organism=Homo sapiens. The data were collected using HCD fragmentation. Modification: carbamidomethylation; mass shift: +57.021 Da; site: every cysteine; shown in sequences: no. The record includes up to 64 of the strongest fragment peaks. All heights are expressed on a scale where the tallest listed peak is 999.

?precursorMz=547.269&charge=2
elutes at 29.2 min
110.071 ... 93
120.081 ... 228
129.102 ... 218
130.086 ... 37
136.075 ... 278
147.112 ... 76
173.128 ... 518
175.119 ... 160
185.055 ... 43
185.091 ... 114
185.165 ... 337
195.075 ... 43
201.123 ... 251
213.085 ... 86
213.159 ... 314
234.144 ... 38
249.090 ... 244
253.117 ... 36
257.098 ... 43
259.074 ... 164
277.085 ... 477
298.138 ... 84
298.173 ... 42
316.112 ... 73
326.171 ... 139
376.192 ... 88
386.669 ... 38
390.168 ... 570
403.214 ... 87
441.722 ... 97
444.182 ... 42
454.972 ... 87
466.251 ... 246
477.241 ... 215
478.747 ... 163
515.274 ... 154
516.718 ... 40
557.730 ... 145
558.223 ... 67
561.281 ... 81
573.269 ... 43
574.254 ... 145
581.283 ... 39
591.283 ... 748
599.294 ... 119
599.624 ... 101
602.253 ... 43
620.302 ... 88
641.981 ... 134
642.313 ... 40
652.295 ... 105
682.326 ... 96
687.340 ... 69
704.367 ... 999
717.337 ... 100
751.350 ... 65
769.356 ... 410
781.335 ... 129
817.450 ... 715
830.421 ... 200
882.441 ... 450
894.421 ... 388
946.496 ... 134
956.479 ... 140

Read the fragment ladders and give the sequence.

Precursor at m/z 547.269 and 2+, hence neutral mass 1092.523 Da.

y ladder (C-terminus first), start = water + proton (19.018):
y1 175.119: +156.101 = R
y3 376.192: +201.073 = perhaps N + S (order unknown)
y4 477.241: +101.049 = T
y5 591.283: +114.042 = N
y6 704.367: +113.084 = L/I
y7 817.450: +113.083 = L/I
y8 946.496: +129.046 = E
Beyond the last y ion, up to the whole peptide (MH+): 147.03 = M(+15.99)

Reading the b ions from the N-terminus, with a proton (1.007) as the start:
b2 277.085: +276.078 = perhaps E + M(+15.99) (order unknown)
b3 390.168: +113.083 = L/I

Reading, N- to C-terminus: M[+15.9949]ELLNT<201.073>R (unresolved stretches are given as masses). Leu and Ile weigh the same, so both are written L.

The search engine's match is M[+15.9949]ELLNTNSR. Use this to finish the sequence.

NS weighs 201.075, for the gap of 201.073.
Whole peptide: calculated 1092.523 Da, measured 1092.523.

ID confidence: high
Peaks accounted for:
mz,ion
175.119,y1
213.085,b2-CH4SO
249.090,a2
259.074,b2-H2O
277.085,b2
326.171,b3-CH4SO
376.192,y3
390.168,b3
477.241,y4
573.269,y5-H2O
574.254,y5-NH3
591.283,y5
687.340,y6-NH3
704.367,y6
817.450,y7
946.496,y8